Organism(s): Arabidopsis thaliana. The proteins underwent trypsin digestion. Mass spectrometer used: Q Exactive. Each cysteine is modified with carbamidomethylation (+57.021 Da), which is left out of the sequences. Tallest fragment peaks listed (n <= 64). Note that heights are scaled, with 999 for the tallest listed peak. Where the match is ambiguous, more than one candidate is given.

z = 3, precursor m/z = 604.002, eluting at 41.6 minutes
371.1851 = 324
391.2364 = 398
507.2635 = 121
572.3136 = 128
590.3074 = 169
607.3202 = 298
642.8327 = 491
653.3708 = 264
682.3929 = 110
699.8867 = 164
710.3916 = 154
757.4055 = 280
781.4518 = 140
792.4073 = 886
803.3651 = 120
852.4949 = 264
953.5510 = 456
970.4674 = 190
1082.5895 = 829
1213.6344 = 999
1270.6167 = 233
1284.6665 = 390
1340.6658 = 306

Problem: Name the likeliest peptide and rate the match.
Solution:
1. LLADLAMETAKYVFPK, 99%

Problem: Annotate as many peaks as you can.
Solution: 1213.63: y10, 792.41: y14 2+, 1082.59: y9, 642.83: y11 2+, 953.55: y8, 391.24: y3, 1284.67: y11, 607.32: y10 2+, 653.37: y5, 852.49: y7, 710.39: b13 2+, 781.45: y6, 507.26: internal-YVFP

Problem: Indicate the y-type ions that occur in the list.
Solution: y3, y5, y6, y7, y8, y9, y10, y11 and y14.